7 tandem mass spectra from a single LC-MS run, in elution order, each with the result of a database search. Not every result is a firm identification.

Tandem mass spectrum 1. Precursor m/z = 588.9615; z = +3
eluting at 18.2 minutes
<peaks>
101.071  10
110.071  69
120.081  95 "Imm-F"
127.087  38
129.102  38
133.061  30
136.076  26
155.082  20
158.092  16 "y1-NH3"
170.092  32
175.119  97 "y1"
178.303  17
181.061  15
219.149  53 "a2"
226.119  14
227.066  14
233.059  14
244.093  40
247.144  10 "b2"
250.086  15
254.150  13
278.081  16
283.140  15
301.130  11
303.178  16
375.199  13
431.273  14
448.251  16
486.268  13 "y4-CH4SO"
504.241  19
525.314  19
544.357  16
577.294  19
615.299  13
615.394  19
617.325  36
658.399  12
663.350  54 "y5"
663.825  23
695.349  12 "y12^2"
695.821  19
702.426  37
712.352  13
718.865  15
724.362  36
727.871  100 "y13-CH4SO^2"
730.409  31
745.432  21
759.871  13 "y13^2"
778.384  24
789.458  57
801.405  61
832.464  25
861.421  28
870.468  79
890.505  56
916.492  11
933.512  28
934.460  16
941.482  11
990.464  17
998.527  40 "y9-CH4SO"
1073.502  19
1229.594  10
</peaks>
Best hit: VFEGNRPTNSIM(+15.99)VER [weak]

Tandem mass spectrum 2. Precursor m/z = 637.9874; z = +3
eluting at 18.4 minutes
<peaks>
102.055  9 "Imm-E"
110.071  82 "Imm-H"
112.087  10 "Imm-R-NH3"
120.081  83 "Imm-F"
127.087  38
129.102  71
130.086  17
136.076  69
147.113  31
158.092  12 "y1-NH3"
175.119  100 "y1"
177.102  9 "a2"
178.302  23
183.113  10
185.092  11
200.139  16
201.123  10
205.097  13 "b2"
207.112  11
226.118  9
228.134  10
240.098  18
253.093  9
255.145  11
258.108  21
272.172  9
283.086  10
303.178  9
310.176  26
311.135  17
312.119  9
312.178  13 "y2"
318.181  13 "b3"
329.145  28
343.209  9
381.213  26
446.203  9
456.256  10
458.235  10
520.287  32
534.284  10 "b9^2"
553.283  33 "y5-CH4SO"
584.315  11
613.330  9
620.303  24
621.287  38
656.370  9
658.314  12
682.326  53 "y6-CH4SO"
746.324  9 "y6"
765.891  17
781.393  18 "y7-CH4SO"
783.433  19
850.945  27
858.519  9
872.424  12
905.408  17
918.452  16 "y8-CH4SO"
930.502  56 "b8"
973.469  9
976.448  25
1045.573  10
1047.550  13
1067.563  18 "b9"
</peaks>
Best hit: FGLVIREDHVEGM(+15.99)THR [strong]
Protein match: Basement membrane-specific heparan sulfate proteoglycan core protein (O3P69_003490, A0AAW0UMJ9)
Position in protein: 1934-1949
Species: Scylla paramamosain

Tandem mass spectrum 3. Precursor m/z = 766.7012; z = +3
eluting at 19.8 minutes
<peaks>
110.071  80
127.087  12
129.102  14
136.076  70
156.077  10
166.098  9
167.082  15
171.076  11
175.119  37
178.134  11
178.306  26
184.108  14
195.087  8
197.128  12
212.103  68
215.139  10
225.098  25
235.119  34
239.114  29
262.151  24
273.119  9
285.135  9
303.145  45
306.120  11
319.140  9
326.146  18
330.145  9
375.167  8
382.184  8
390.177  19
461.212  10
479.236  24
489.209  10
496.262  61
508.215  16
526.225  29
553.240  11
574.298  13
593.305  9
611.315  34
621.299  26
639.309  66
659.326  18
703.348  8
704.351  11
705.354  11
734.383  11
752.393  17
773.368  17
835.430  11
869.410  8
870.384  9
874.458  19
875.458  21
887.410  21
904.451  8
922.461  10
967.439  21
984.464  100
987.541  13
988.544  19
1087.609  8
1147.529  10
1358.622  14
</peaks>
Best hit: no reliable match

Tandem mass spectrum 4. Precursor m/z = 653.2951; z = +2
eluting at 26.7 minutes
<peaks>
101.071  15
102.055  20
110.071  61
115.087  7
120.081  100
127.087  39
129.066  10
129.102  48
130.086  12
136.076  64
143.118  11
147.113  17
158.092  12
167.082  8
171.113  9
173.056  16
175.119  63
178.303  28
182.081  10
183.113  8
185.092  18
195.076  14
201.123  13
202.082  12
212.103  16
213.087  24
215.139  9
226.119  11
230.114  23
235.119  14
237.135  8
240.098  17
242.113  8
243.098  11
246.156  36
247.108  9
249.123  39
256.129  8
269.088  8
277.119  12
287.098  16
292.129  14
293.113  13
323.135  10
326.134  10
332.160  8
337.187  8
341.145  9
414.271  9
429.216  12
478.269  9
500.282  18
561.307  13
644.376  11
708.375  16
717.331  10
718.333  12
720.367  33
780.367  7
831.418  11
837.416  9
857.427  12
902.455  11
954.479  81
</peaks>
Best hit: none found

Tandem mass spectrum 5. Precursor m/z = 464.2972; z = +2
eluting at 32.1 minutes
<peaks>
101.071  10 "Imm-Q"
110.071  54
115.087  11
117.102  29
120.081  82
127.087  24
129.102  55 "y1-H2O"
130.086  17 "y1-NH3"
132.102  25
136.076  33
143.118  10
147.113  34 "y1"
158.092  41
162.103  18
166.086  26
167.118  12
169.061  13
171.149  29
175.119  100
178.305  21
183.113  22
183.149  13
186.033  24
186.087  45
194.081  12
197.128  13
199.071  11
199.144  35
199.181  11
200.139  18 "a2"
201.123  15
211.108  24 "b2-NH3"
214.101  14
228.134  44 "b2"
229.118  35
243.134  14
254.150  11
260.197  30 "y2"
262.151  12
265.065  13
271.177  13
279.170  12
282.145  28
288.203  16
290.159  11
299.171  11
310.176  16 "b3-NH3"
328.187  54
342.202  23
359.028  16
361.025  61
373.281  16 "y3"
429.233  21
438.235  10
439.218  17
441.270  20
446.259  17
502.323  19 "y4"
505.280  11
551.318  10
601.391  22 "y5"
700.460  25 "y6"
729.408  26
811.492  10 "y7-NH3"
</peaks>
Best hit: VQVVELIK [very strong]
Protein match: Dystonin (O3P69_016548, A0AAW0SHI8)
Position in protein: 125-132
Species: Scylla paramamosain

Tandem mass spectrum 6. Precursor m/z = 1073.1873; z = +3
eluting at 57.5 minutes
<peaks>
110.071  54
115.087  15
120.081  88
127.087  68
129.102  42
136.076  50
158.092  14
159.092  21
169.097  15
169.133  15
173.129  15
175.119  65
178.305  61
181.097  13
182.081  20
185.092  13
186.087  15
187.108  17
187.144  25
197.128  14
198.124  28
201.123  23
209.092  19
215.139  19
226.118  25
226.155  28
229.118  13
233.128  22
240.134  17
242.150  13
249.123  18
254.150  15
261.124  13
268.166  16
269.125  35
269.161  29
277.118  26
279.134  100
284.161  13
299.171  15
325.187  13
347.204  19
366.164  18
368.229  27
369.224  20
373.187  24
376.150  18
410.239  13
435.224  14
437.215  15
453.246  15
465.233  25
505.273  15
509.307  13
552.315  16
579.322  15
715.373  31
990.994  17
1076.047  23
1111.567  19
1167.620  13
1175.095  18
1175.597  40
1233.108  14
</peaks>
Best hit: no confident match

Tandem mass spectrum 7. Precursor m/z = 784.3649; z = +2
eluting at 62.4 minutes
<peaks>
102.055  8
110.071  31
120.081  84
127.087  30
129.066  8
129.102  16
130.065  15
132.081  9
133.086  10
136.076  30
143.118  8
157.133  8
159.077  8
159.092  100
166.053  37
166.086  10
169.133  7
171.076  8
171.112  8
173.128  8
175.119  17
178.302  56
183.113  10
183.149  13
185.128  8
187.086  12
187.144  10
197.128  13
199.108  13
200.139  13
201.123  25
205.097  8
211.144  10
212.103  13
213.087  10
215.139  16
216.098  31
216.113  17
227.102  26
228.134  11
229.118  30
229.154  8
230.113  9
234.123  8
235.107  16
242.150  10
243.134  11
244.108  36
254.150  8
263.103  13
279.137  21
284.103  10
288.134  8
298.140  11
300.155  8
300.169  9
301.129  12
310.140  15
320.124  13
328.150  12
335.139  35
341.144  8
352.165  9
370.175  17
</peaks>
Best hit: no reliable match

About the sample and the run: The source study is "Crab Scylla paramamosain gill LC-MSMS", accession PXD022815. Species sampled: Scylla paramamosain. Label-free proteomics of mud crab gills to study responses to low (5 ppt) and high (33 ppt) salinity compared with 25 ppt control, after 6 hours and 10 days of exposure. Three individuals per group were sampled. Gill proteins extracted with 8 M urea and sonication, cleaned up, separated by SDS-PAGE in five fractions, in-gel trypsin digestion, fractions pooled; C18 nanoLC with 194 min gradient on Orbitrap Fusion Lumos, DDA HCD; MaxQuant LFQ. The protein sample was treated with trypsin for digestion. The instrument was Orbitrap Fusion Lumos, and the fragmentation method was HCD.